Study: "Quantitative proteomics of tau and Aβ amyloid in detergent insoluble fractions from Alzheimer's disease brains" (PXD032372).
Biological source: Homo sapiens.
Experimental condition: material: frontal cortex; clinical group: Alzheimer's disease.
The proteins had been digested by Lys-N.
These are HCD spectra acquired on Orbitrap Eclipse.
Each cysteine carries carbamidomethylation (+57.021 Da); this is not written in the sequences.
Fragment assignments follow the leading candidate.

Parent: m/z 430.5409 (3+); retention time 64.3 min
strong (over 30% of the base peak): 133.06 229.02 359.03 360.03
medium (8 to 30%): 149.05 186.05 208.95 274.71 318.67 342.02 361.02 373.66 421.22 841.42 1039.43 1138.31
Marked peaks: 133.06 = y(1)+; 421.22 = b(6)++; 841.42 = b(6)+
Proposed peptides:
1) KRFFFDVGCN | 60%